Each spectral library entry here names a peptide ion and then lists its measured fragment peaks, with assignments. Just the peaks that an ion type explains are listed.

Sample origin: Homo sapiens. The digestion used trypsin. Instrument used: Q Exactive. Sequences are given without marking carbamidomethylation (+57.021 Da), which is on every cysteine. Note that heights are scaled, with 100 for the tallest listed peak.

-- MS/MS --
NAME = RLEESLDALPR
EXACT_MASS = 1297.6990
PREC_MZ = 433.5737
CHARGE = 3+
m/z           intensidad %  asignación
173.128       12.29         internal SL-28
175.118       43.75         y1
201.122       9.12          internal SL
255.144       34.77         y2-17
270.191       7.40          b2
272.171       57.62         y2
385.254       21.72         y3
399.235       23.11         b3
456.292       69.87         y4
500.281       9.35          a4
528.276       39.75         b4
571.318       100.00        y5
587.312       25.39         a5
597.299       45.24         b5-18
615.308       75.49         b5
684.400       6.28          y6
700.394       10.46         a6
728.389       10.69         b6
843.415       20.15         b7
914.454       7.39          b8
Certainty: 99%

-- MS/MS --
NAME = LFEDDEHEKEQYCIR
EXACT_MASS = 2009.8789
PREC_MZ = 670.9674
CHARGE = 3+
m/z           intensidad %  asignación
175.119       22.45         y1
233.164       83.55         a2
246.127       20.92         internal CI-28
249.122       8.39          internal FE-28
261.159       23.62         b2
267.108       13.65         internal EH
274.119       9.35          internal CI
277.117       7.63          internal FE
448.233       9.98          y3
611.297       15.83         y4
631.799       26.59         y9^2
687.814       9.99          y10-17^2
696.316       15.43         y10^2
739.353       23.64         y5
753.832       21.05         y11^2
811.346       39.91         y12^2
866.862       42.68         y13-18^2
868.387       41.69         y6
875.868       100.00        y13^2
940.893       6.18          y14-17^2
949.401       64.58         y14^2
996.493       35.83         y7
1125.534      29.39         y8
1262.596      8.31          y9
Certainty: 99%

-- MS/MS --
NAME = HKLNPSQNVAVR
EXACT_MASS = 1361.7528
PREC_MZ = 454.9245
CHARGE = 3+
m/z           intensidad %  asignación
158.092       15.18         y1-17
175.119       72.22         y1
295.673       14.27         b5^2
328.198       13.68         y3-17
330.184       18.56         b6-18^2
339.188       34.90         b6^2
345.224       79.15         y3
384.223       16.19         internal NVAV
444.291       31.44         y4
476.261       30.94         b4-17
493.284       32.89         b4
558.336       100.00        y5
669.367       32.84         y6-17
686.393       86.74         y6
773.423       31.00         y7
Certainty: 99%

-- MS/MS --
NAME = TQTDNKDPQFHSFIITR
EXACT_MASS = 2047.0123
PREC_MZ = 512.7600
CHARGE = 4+
m/z           intensidad %  asignación
175.119       46.48         y1
186.123       20.42         y3-18^2
212.102       27.25         b2-18
230.113       47.73         b2
276.164       12.98         y2
341.142       15.19         internal DPQ
358.174       13.84         internal DNK
389.249       34.55         y3
437.253       17.21         y7^2
484.323       21.47         y4-18
502.334       38.01         y4
566.304       13.82         y9-17^2
606.976       13.89         y15^3
607.309       25.24         y15^3 isotope
614.332       15.80         y10-18^2
623.338       100.00        y10^2
649.402       35.60         y5
680.847       15.01         y11^2
736.433       77.98         y6
873.487       43.87         y7
1020.562      32.74         y8
Certainty: 99%

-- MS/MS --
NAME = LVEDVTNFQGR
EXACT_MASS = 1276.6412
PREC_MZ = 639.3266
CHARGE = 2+
m/z           intensidad %  asignación
175.118       17.02         y1
185.164       94.04         a2
201.122       8.67          internal VT
213.159       43.73         b2
216.097       5.23          internal TN
229.117       9.44          internal VE
232.139       14.27         y2
245.074       14.21         internal ED
344.144       19.73         internal VED
360.197       11.77         y3
457.229       13.89         b4
507.269       17.48         y4
621.304       28.32         y5
705.335       6.81          y6-17
722.355       68.55         y6
821.424       39.48         y7
919.427       5.19          y8-17
936.449       48.07         y8
1047.475      10.77         y9-18
1048.482      11.13         y9-18 isotope
1065.491      100.00        y9
1164.559      9.76          y10
Certainty: 99%

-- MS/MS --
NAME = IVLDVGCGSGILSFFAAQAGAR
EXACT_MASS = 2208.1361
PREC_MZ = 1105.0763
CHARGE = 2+
m/z           intensidad %  asignación
175.118       13.24         y1
185.164       46.73         a2
213.159       68.46         b2
215.102       5.35          internal DV
218.059       3.74          internal GC
229.116       9.34          internal LD
303.176       15.93         y3
326.242       5.27          b3
328.186       39.31         internal VLD
374.213       24.04         y4
385.205       6.51          internal LDVG
423.258       4.13          b4-18
427.253       22.66         internal VLDV
441.269       51.03         b4
485.241       5.30          y5-17
502.271       23.42         y5
512.343       7.24          a5
540.336       9.27          b5
573.309       27.46         y6
597.355       5.99          b6
644.347       29.20         y7
791.411       34.88         y8
814.409       3.85          b8
938.480       29.25         y9
958.463       8.89          b10
1025.511      81.99         y10
1138.595      79.48         y11
1251.681      15.96         y12
1308.701      45.42         y13
1395.730      25.43         y14
1452.756      52.41         y15
1612.788      30.03         y16
1669.805      100.00        y17
1768.870      15.81         y18
1769.885      21.64         y18 isotope
1883.910      14.74         y19
Certainty: 99%